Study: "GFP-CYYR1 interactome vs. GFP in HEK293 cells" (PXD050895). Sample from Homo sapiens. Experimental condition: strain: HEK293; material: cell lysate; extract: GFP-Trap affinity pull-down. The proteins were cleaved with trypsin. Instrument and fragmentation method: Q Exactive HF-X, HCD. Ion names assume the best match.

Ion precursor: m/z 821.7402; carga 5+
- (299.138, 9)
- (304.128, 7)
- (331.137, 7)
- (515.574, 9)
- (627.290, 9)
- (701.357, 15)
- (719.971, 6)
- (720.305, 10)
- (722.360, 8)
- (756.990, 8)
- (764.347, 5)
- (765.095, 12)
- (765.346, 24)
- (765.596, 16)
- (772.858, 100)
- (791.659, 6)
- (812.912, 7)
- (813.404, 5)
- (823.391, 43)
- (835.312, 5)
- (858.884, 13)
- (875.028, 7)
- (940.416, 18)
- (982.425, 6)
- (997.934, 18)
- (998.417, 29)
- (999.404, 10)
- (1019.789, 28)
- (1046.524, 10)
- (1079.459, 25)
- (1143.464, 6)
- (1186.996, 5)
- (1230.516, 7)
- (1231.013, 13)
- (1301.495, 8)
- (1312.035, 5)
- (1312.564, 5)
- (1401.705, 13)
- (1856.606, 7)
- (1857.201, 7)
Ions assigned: 627.290: y9++ | 772.858: y12++ | 515.574: y12+++ | 858.884: y14++ | 940.416: y15++ | 997.934: y16++ | 1079.459: y17++ | 719.971: y17+++ | 1143.464: y18++ | 1186.996: y19++ | 791.659: y19+++ | 1230.516: y20++ | 1312.035: y21++ | 875.028: y21+++ | 331.137: b3+ | 720.305: b7+ | 835.312: b8+ | 764.347: y12-NH3++ | 1301.495: b12-H2O+ | 1231.013: y20++ iso1
Assignment: SGWSSQSDYYASYYSSQYDYGDPGHWDRYHYSAR
ID confidence: 90%
Molecular formula: C185H234N48O61; Mass error: -0.9 ppm; Share of listed intensity explained: 51%; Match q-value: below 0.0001; From protein: Protein transport protein Sec16A (SEC16A, O15027); Precursor neutral mass: 4103.665 Da; Order not fixed by the main ion series: S1-W3, S4-S7, Y9-Y13, G21-D22, P23-H25, W26-R34